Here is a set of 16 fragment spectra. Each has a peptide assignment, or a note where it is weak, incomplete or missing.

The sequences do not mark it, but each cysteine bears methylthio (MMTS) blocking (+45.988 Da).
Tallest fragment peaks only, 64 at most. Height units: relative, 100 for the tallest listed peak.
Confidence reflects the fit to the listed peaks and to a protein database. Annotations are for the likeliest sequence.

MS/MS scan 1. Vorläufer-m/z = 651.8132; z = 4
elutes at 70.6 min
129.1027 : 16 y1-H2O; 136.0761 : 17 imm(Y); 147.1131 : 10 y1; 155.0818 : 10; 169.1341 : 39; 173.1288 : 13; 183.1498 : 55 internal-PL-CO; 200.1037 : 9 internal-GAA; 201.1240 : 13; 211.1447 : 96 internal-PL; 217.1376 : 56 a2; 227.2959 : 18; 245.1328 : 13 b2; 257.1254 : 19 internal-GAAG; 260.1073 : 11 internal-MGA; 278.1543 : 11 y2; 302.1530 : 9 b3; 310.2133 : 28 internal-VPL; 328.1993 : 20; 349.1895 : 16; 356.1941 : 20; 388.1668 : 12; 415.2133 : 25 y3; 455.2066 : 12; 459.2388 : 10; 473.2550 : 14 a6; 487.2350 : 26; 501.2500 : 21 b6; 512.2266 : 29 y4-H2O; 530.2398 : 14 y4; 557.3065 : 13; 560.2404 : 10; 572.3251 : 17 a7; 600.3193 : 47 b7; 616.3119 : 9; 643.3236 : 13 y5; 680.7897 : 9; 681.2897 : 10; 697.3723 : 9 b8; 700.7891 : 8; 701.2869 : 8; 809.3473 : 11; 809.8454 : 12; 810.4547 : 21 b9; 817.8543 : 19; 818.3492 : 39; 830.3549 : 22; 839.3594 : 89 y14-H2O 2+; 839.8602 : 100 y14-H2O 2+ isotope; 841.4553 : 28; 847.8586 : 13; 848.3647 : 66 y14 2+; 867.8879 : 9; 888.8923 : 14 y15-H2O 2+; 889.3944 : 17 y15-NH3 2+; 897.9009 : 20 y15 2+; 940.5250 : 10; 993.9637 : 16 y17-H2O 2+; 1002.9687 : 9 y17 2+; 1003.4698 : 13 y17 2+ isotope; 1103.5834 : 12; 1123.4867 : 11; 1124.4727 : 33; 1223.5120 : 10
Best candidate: IMGAAGVPLVP[Oxidation]GYHGH[Oxidation]EQDIDHMK
How sure: 15%
Competing matches: IMGAAGVPLVP[Oxidation]GYH[Oxidation]GHEQDIDHMK (15%); IMGAAGVPLVPGYH[Oxidation]GH[Oxidation]EQDIDHMK (5%)
Too few site-determining ions to place the modification firmly.
Precursor neutral mass: 2603.224 Da

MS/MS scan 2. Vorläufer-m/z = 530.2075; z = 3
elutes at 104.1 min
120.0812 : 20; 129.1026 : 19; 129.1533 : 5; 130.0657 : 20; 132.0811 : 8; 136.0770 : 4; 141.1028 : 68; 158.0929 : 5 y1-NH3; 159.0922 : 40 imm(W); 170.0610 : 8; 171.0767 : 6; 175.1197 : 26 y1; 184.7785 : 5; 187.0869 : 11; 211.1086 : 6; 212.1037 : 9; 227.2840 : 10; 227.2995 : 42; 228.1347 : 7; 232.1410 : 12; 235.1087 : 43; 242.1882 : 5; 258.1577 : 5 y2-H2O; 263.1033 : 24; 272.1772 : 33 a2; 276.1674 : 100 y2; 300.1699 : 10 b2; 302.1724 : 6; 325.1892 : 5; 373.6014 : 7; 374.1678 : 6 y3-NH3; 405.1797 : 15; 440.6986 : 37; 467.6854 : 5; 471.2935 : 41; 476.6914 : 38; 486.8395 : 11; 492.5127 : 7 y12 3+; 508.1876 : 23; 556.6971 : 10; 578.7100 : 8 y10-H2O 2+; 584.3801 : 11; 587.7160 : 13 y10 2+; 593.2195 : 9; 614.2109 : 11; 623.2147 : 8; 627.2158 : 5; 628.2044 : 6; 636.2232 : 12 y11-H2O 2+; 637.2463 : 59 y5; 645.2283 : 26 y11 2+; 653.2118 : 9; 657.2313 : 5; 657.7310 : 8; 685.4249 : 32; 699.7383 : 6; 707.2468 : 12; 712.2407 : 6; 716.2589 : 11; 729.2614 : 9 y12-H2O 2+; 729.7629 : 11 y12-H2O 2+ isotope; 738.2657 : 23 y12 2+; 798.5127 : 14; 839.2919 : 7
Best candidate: LWDDGVIDPCDTR, carrying a calcium ion in place of two protons (+37.947 Da) at an undetermined site
How sure: 90%
Precursor neutral mass: 1587.601 Da

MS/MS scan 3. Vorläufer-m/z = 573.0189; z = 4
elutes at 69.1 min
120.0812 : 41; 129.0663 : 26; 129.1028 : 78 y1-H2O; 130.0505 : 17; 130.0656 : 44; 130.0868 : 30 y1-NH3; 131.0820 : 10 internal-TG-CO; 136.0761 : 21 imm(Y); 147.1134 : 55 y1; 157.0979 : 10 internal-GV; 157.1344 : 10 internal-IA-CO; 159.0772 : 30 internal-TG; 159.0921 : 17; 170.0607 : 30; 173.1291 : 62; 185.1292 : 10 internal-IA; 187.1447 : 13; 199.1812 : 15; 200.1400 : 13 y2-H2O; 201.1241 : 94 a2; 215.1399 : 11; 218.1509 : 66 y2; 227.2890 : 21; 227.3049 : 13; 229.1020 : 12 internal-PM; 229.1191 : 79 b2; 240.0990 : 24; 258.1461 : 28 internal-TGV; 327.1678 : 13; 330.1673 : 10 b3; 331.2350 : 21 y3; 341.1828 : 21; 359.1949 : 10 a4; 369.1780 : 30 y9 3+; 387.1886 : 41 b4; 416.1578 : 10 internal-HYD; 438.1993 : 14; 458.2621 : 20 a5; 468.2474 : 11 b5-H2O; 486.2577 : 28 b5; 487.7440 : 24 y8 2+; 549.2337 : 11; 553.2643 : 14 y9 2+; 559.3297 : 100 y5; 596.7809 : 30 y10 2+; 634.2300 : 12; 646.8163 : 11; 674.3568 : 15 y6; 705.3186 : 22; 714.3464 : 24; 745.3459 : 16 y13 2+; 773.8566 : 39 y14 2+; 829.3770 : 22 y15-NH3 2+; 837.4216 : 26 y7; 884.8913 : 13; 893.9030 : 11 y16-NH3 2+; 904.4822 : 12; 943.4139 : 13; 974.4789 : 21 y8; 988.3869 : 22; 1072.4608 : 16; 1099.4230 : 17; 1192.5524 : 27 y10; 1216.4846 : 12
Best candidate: VETGVEQGDT[Dehydrated]VSMHYDPMIAK
How sure: 55%
Competing matches: VETGVEQGD[Dehydrated]TVSMHYDPMIAK (30%)
Too few site-determining ions to place the modification firmly.
Precursor neutral mass: 2288.046 Da

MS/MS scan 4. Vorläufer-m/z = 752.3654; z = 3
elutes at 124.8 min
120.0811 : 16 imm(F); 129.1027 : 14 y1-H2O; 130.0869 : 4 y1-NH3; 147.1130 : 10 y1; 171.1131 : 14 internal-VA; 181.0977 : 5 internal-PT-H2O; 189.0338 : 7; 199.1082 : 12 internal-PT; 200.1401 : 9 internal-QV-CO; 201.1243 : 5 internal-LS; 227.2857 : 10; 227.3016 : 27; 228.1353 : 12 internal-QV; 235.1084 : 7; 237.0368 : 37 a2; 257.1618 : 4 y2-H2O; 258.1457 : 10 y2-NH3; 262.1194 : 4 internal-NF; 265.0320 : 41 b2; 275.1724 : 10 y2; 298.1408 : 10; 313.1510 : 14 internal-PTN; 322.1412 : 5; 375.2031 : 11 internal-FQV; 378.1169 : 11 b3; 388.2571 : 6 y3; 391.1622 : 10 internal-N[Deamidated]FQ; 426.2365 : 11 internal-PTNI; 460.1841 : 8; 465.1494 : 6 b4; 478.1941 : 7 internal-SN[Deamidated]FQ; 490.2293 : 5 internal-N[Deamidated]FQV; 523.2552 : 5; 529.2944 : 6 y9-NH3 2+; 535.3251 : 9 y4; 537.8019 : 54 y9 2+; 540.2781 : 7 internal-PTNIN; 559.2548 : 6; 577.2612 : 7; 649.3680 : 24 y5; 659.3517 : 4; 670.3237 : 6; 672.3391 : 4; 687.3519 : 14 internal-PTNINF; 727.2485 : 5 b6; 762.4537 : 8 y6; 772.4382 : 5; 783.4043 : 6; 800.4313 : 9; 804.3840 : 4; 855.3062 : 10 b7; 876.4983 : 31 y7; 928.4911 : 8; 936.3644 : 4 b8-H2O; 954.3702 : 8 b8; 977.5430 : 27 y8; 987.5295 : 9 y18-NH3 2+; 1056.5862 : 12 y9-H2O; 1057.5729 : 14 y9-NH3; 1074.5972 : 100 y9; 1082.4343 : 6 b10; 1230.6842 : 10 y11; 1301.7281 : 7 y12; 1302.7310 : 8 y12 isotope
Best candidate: DCLSN[Deamidated]FQVAGVPTNINFLQK
How sure: 90%
Competing matches: DCLSNFQ[Deamidated]VAGVPTNINFLQK (10%)
Too few site-determining ions to place the modification firmly.
PTMs: deamidation on N5
Precursor neutral mass: 2254.074 Da

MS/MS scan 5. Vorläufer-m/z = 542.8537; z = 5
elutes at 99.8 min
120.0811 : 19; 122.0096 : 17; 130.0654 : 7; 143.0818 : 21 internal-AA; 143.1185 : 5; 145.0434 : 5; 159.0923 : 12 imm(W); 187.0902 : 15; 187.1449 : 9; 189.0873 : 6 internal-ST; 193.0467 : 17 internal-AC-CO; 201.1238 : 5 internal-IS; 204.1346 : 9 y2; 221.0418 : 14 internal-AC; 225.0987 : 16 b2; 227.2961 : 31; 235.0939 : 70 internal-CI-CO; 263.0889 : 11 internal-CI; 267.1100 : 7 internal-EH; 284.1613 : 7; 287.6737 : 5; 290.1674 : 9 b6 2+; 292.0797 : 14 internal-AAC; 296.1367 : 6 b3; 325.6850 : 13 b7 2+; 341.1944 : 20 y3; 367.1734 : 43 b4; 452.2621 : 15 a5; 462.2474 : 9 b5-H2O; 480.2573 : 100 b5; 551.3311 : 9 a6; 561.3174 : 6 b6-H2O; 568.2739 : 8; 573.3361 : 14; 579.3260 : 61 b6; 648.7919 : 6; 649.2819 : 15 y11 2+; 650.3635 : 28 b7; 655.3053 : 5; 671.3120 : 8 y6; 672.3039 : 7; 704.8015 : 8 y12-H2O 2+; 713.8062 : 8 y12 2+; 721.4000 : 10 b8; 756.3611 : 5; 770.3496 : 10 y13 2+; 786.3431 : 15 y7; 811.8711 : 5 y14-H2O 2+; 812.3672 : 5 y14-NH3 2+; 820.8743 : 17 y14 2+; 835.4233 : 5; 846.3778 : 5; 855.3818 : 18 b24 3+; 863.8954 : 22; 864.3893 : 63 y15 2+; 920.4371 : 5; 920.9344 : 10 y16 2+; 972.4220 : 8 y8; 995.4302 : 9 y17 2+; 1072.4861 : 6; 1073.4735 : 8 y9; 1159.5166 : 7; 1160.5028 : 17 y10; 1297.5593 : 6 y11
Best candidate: HSAALVAACISTIEHSTWN[Deamidated]ESNHGK
How sure: 70%
Competing matches: HSAALVAACISTIEHSTWNESN[Deamidated]HGK (25%)
Too few site-determining ions to place the modification firmly.
Precursor neutral mass: 2709.232 Da

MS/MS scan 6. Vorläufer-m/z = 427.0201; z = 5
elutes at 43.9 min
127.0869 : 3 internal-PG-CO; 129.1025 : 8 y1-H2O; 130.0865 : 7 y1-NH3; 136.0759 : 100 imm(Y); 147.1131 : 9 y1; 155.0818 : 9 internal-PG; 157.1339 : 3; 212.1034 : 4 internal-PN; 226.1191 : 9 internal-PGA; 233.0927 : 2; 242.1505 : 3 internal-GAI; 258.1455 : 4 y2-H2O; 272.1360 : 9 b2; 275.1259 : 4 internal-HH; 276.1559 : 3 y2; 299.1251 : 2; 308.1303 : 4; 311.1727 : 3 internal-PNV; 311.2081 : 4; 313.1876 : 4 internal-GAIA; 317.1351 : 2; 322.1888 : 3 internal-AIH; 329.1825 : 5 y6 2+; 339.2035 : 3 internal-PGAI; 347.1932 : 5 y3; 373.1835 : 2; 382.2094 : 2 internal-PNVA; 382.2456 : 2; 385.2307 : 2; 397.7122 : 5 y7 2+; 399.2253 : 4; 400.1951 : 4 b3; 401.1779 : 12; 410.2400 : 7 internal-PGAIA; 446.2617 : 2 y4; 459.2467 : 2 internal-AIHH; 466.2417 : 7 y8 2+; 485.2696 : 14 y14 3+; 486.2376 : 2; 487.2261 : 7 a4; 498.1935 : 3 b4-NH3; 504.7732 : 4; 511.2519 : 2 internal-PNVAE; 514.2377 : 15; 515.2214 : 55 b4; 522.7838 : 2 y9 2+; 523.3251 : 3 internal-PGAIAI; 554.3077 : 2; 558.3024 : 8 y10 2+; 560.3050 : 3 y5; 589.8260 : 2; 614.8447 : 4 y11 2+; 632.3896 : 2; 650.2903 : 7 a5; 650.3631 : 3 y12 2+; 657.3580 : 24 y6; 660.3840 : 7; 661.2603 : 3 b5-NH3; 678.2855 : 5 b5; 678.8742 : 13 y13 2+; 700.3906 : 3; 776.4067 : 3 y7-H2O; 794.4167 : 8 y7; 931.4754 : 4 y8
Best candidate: RDQN[Deamidated]YPGAIAIHHPNVAEK
How sure: 70%
Competing matches: RDQ[Deamidated]NYPGAIAIHHPNVAEK (30%)
Too few site-determining ions to place the modification firmly.
Precursor neutral mass: 2130.064 Da

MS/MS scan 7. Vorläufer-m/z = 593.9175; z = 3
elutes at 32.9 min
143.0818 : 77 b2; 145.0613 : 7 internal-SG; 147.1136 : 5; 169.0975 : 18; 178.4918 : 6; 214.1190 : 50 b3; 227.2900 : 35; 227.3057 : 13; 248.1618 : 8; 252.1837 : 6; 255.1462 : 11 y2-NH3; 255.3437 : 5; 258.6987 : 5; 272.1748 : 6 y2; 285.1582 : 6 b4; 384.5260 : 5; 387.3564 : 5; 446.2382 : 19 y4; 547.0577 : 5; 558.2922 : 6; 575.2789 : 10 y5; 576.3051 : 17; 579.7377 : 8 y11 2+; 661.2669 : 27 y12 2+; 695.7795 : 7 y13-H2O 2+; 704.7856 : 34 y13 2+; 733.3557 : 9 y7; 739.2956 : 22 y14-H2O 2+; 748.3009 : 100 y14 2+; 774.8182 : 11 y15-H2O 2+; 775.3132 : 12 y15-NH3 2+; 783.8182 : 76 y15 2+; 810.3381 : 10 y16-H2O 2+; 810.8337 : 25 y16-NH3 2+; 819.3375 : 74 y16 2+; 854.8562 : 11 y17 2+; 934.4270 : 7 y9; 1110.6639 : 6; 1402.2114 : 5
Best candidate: AAAASSYSDNSGTESSPR plus a sodium ion in place of a proton (+21.982 Da), site not determined
How sure: 90%
Precursor neutral mass: 1778.731 Da

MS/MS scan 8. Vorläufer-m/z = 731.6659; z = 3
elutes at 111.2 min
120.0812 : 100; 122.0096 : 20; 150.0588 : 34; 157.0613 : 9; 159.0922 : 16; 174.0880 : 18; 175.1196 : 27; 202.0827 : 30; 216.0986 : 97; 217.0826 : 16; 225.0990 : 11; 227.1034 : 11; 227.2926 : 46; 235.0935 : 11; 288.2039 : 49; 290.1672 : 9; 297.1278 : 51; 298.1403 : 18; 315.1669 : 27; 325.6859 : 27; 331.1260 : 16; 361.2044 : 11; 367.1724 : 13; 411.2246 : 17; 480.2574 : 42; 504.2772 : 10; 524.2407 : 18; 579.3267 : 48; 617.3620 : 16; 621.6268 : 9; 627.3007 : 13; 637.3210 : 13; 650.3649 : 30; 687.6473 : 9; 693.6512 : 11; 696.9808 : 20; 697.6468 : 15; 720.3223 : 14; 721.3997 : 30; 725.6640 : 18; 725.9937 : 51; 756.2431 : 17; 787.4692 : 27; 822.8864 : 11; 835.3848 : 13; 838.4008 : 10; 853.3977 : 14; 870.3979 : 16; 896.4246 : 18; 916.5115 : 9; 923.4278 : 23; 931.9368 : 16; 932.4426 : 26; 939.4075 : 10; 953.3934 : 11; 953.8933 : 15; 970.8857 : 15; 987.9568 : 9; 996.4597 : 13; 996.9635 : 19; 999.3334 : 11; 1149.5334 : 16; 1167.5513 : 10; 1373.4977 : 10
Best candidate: no reliable match
Precursor neutral mass: 2191.976 Da

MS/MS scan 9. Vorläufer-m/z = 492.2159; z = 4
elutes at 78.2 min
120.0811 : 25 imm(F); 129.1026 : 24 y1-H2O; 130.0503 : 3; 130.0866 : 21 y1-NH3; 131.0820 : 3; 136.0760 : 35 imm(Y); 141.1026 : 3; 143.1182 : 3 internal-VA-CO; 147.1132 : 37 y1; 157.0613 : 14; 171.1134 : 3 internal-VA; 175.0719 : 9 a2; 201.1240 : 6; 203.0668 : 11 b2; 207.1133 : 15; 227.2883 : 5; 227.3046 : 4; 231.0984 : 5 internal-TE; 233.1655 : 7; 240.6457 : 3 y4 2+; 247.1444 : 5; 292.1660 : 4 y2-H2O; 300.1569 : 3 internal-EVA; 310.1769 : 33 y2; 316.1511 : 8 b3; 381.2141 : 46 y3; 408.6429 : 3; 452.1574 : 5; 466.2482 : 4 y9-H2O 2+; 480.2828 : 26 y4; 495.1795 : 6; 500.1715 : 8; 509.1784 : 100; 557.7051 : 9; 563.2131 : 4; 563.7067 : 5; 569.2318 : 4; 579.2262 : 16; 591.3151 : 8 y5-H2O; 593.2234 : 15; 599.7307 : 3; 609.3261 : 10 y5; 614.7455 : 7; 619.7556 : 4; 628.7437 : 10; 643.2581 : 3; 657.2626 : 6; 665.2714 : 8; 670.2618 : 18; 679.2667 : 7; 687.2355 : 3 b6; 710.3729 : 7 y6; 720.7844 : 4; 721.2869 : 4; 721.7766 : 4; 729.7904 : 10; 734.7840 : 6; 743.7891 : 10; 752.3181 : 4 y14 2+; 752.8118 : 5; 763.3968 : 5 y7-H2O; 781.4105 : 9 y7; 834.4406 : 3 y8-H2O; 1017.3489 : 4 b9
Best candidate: SDLFADESNPAATEVAYK, carrying a calcium ion in place of two protons (+37.947 Da) at an undetermined site
How sure: 90%
Precursor neutral mass: 1964.834 Da

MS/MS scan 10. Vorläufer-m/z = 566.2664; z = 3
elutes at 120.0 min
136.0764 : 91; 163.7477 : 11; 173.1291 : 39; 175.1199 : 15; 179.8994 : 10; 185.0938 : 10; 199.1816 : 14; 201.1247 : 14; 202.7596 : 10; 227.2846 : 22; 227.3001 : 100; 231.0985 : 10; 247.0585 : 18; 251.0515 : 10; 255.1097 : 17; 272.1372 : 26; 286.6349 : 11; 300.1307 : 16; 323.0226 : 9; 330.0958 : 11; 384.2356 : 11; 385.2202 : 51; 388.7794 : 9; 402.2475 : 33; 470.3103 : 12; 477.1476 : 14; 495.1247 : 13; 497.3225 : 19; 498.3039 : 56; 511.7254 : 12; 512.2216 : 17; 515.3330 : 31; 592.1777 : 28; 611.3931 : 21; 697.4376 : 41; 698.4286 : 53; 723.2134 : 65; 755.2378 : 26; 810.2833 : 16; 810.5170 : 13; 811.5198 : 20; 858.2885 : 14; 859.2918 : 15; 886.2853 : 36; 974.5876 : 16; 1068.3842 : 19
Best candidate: unidentified
Precursor neutral mass: 1695.777 Da

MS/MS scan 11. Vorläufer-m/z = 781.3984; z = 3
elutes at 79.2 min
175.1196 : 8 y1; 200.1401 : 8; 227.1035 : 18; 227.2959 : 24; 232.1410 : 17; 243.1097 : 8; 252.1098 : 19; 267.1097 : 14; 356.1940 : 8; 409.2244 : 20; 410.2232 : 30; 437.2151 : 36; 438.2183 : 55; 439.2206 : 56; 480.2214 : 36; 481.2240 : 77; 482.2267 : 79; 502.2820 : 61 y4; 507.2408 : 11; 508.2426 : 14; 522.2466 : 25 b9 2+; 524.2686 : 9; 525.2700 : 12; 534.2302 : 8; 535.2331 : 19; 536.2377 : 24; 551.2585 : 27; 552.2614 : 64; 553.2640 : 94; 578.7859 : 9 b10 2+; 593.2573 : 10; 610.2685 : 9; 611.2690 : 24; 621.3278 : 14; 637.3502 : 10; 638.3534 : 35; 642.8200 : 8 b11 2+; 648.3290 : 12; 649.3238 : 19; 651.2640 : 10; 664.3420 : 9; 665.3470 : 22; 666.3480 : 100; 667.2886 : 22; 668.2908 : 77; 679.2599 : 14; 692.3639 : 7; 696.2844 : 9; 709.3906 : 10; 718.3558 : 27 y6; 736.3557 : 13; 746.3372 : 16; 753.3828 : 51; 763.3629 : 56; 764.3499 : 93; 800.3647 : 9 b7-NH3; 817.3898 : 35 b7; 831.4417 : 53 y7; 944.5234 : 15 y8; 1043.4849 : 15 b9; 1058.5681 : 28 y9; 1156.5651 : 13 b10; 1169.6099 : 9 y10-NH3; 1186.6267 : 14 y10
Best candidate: QAK[Trimethyl]GM[Oxidation]QDPEIQNILTDPVMR
How sure: 35%
Precursor neutral mass: 2341.173 Da

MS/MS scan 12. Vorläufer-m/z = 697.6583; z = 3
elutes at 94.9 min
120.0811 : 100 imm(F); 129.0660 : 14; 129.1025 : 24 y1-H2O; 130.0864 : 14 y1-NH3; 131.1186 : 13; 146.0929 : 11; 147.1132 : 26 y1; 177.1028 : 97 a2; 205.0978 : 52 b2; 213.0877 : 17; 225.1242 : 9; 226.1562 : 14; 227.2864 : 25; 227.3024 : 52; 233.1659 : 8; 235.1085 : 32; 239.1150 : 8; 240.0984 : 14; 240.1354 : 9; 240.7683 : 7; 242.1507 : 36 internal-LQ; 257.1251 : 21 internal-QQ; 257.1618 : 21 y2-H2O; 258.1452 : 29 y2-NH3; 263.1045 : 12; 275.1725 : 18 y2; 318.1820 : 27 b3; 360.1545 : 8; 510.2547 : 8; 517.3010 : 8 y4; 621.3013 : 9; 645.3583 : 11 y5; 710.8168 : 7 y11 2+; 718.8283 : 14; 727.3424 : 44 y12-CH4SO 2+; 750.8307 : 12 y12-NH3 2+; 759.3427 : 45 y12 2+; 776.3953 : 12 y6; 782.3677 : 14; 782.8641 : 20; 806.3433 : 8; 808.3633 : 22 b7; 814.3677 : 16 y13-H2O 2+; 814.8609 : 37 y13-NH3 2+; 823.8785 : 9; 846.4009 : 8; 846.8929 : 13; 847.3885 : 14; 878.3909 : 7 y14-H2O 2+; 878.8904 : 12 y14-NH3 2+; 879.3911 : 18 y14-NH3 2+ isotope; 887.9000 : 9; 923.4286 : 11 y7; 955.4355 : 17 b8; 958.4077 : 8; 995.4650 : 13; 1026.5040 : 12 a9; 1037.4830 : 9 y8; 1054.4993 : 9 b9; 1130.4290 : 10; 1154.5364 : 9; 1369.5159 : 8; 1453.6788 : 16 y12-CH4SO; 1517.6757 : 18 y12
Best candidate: GFLQQPDFVNM[Oxidation]MQEIQK plus a sodium ion in place of a proton (+21.982 Da), site not determined
How sure: 90%
Precursor neutral mass: 2089.953 Da

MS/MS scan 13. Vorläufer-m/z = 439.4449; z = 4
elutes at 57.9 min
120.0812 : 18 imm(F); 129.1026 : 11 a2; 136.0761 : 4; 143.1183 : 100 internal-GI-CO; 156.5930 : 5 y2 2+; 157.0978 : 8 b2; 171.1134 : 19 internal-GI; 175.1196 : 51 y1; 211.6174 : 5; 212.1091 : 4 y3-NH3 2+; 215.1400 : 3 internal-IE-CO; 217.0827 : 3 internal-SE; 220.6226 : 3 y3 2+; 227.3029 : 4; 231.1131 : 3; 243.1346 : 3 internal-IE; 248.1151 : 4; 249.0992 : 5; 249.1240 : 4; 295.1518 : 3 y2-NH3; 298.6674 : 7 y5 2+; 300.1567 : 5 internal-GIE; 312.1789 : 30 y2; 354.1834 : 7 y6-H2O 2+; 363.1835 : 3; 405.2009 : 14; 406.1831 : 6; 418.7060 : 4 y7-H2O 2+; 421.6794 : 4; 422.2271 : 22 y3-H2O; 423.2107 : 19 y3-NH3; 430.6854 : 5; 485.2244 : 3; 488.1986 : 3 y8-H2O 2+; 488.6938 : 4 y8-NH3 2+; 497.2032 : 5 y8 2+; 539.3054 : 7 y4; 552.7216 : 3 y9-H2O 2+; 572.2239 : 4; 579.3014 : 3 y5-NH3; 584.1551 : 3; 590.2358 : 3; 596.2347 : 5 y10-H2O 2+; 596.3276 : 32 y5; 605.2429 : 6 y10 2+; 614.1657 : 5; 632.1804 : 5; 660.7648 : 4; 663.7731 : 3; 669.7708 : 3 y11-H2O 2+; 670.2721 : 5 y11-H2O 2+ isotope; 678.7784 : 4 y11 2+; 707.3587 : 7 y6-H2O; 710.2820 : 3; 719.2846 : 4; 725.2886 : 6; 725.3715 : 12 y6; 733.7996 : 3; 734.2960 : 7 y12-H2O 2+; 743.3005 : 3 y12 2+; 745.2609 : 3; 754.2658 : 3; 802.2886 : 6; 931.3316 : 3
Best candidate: VGIEFSEDEEGVQHR plus an aluminium ion in place of three protons (+23.958 Da), site not determined
How sure: 90%
Precursor neutral mass: 1753.750 Da

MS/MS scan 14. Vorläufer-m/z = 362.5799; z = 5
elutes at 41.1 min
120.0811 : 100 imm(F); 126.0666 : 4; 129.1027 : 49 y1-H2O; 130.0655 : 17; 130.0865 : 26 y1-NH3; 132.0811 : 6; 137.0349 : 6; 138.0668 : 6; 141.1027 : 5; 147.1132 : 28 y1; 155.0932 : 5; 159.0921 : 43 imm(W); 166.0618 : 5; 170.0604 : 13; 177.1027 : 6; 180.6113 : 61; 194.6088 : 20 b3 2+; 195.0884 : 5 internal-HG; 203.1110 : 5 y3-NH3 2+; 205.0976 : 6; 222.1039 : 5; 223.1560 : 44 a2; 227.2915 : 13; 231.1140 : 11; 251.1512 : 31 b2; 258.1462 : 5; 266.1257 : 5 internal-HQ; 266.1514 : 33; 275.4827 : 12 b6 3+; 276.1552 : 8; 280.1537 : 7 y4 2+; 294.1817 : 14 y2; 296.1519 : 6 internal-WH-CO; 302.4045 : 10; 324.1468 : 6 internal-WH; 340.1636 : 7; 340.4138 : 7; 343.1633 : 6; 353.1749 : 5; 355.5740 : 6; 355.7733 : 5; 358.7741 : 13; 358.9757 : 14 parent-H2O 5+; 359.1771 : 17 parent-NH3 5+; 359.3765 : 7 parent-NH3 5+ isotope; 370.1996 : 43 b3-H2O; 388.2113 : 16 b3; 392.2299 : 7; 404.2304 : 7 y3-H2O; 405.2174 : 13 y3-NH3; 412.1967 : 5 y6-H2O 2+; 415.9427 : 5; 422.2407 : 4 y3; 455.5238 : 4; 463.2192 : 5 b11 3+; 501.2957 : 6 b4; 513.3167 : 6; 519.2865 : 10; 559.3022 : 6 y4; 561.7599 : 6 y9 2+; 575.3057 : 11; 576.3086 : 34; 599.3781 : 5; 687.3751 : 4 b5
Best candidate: HIHIWHGSEH[Oxidation]HQFK
How sure: 35%
Competing matches: HIHIWH[Oxidation]GSEHHQFK (35%)
Too few site-determining ions to place the modification firmly.
Precursor neutral mass: 1807.863 Da

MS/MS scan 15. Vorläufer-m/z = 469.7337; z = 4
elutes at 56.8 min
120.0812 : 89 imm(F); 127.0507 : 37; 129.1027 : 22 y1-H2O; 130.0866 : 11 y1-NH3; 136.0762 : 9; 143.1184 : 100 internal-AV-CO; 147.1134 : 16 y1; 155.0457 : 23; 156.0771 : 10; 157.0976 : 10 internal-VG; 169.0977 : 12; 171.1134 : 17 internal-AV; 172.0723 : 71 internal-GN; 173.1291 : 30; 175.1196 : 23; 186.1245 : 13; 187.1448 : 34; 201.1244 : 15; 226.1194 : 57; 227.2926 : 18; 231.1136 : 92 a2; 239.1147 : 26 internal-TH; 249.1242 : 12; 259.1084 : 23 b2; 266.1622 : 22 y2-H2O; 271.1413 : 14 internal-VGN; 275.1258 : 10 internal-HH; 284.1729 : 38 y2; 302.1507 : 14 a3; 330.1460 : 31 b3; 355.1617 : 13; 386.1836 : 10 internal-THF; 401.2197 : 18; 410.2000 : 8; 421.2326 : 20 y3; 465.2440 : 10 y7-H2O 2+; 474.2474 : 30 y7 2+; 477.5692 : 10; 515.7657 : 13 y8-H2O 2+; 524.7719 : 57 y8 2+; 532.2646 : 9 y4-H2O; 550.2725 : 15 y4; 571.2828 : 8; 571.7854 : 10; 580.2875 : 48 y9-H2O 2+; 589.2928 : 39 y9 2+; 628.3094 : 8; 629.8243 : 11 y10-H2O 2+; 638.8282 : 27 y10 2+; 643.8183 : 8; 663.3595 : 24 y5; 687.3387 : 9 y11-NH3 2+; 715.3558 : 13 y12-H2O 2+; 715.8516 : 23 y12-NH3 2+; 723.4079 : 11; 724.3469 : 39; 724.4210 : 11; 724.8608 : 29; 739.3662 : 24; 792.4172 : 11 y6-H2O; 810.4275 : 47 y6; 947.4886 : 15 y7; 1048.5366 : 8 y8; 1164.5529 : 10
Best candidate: [Glu->pyro-Glu]-EFAVGNVETHFIEHHK
How sure: 70%
Precursor neutral mass: 1874.906 Da

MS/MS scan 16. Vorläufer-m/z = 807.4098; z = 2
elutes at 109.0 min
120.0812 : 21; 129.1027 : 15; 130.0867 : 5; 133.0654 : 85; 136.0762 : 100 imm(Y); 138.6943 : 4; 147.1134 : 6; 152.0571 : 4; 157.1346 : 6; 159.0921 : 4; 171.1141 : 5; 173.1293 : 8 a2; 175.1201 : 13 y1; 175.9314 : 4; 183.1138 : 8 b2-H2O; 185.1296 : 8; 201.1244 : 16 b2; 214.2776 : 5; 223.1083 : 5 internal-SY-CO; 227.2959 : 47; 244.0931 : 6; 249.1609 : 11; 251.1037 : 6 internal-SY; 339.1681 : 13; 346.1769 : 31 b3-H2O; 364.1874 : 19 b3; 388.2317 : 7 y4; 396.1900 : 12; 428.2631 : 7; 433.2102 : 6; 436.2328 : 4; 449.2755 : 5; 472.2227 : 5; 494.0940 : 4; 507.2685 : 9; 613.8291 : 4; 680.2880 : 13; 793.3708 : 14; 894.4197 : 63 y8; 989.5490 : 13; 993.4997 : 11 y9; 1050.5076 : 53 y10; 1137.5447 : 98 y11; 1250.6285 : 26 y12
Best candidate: LSYLSGVTIM[Dioxidation]EAAAR
How sure: 90%
PTMs: dioxidation on M10
Precursor neutral mass: 1612.805 Da

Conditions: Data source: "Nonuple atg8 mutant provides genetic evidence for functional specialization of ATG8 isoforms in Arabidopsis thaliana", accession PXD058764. Material from Arabidopsis thaliana was analysed. Experimental condition: strain: Col-0; material: seedlings, 7-day-old; extract: streptavidin pull-down of biotinylated proteins, on-bead trypsin digest. The enzyme used for digestion was trypsin. The instrument was Orbitrap Exploris 480, and the fragmentation method was HCD.